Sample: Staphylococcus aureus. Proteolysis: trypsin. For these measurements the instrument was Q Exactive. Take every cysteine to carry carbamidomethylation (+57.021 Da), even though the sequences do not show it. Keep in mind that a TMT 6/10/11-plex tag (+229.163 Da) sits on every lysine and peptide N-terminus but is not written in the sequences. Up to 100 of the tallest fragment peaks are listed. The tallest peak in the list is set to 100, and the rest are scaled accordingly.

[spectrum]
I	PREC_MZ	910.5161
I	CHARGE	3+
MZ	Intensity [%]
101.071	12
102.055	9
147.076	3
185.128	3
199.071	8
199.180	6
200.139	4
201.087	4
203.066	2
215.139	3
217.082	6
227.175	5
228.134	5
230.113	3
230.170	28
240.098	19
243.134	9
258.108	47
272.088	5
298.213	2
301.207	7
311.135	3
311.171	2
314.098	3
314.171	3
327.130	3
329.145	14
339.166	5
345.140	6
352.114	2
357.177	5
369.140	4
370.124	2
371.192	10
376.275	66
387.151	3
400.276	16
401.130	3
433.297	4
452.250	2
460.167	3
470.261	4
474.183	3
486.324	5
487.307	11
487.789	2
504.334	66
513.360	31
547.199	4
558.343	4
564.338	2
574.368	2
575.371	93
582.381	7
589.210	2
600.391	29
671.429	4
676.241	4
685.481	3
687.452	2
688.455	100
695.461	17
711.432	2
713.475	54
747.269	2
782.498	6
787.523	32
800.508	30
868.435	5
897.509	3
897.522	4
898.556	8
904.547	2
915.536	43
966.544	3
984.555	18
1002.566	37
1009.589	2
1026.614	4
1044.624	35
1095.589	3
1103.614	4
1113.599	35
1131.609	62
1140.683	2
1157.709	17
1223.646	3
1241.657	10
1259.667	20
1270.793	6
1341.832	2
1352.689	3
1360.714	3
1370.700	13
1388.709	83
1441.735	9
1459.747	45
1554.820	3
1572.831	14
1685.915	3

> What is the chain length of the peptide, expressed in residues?
It contains 21 residues.

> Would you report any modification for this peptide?
Modifications to report: none.

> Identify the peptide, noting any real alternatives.
AVLSLSDSEQEALIEQVIAQK (near certain)

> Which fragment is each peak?
y1 = 376.275 | y2 = 504.334 | y3 = 575.371 | y4 = 688.455 | y5 = 787.523 | y7 = 1044.624 | y8 = 1157.709 | y9 = 1270.793 | y10 = 1341.832 | b1 = 301.207 | b2 = 400.276 | b3 = 513.360 | b4 = 600.391 | b5 = 713.475 | b6 = 800.508 | b7 = 915.536 | b8 = 1002.566 | b9 = 1131.609 | b10 = 1259.667 | b11 = 1388.709 | b12 = 1459.747 | b13 = 1572.831 | b14 = 1685.915 | y2-H2O = 486.324 | y2-NH3 = 487.307 | y3-NH3 = 558.343 | y6-NH3 = 898.556 | y7-H2O = 1026.614 | y8-NH3 = 1140.683 | b4-H2O = 582.381 | b5-H2O = 695.461 | b6-H2O = 782.498 | b7-H2O = 897.522 | b8-H2O = 984.555 | b9-H2O = 1113.599 | b10-H2O = 1241.657 | b11-H2O = 1370.700 | b12-H2O = 1441.735 | b13-H2O = 1554.820 | a5 = 685.481 | a9 = 1103.614 | a11 = 1360.714 | int. AL = 185.128 | int. SE-H2O = 199.071 | int. LI-CO = 199.180 | int. QV-CO = 200.139 | int. EA = 201.087 | int. SD = 203.066 | int. IE-CO = 215.139 | int. SE = 217.082 | int. LI = 227.175 | int. QV = 228.134 | int. EQ-CO = 230.113 | int. EQ-H2O = 240.098 | int. IE = 243.134 | int. EQ = 258.108 | int. ALI = 298.213 | int. QEA-H2O = 311.135 | int. EAL = 314.171 | int. SEQ-H2O = 327.130 | int. QEA = 329.145 | int. EQV-H2O = 339.166 | int. SEQ = 345.140 | int. EQV = 357.177 | int. EQE-H2O = 369.140 | int. IEQ = 371.192 | int. EQE = 387.151 | int. DSEQ = 460.167 | int. IEQV = 470.261 | int. SEQE = 474.183 | imm. Q = 101.071 | imm. E = 102.055 | intact tag = 230.170

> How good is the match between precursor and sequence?
Calculation gives m/z 910.5161, hence an error of 0.0 ppm.

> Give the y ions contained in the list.
y1, y2, y3, y4, y5, y7, y8, y9 and y10.

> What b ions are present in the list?
b1, b2, b3, b4, b5, b6, b7, b8, b9, b10, b11, b12, b13 and b14.

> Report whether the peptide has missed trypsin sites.
None were missed.